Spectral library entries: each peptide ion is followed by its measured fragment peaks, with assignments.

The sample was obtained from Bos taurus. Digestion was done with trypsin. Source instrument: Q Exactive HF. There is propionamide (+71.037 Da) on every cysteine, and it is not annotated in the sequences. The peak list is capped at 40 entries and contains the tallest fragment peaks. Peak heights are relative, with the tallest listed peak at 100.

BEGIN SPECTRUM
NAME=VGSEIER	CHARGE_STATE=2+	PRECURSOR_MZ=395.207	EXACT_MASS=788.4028
         m/e      rel_int   assignment
--------------------------------------
      55.055            4
      60.045            4       imm(S)
      70.066            4
      72.081          100       imm(V)
      74.061            4
      84.045            4   imm(E-H2O)
      84.081            8
      86.097           25     imm(L/I)
      87.055            4
      88.040            3
     102.055            4       imm(E)
     110.071            3
     129.102           14           a2
     130.087            4
     131.081            5
     147.113           13
     157.097           16           b2
     159.076            5
     175.119           14           y1
     185.166            3
     187.108            4
     188.103            3
     212.970            3
     216.099            3
     248.161            3
     256.092            5 int(GSE-H2O)
     274.102            5     int(GSE)
     304.161            4           y2
     336.668            5   y6-H2O(2+)
     345.221            5
     359.194            3
     386.205            3 precursor-H2O(2+)
     416.261           12
     417.246           10           y3
     515.330            4
     546.291            3           y4
     630.353            5
     633.319           12           y5
     672.329            4       y6-H2O
     690.341           25           y6
END SPECTRUM
Confidence: almost certain